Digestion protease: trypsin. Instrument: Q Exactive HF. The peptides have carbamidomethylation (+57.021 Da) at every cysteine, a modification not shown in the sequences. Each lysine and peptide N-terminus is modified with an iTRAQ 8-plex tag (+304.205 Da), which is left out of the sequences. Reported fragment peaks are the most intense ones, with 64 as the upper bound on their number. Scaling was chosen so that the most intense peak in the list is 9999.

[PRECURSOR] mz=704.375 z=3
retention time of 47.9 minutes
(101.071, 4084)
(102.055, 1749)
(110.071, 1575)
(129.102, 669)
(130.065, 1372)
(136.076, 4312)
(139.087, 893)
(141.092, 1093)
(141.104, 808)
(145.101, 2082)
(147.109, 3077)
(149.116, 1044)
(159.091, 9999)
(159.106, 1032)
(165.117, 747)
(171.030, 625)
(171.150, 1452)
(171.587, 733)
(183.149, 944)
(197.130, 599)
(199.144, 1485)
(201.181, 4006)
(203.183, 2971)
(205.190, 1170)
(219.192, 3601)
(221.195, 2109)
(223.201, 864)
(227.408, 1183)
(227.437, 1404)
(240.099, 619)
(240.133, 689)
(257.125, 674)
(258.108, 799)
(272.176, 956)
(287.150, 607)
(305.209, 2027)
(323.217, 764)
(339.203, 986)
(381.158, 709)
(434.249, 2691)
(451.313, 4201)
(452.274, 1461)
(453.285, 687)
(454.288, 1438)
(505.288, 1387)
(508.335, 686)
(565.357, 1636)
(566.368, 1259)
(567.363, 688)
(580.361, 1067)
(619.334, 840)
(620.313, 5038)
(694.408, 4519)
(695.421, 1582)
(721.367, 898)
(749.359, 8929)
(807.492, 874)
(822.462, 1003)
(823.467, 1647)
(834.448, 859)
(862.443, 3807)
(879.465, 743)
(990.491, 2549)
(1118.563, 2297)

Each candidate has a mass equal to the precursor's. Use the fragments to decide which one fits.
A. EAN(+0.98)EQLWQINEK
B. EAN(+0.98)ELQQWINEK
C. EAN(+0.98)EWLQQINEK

(B)
Matched b and y fragment ions: 9 for A, 11 for B and 8 for C.

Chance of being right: 0.98
Ions assigned: 101.071 (imm. Q); 102.055 (imm. E); 159.091 (imm. W); 305.209 (cleaved tag); 434.249 (b(1)); 451.313 (y(1)); 505.288 (b(2)); 580.361 (y(2)); 620.313 (b(3)); 694.408 (y(3)); 721.367 (a(4)); 749.359 (b(4)); 807.492 (y(4)); 834.448 (a(5)); 862.443 (b(5)); 990.491 (b(6)); 1118.563 (b(7))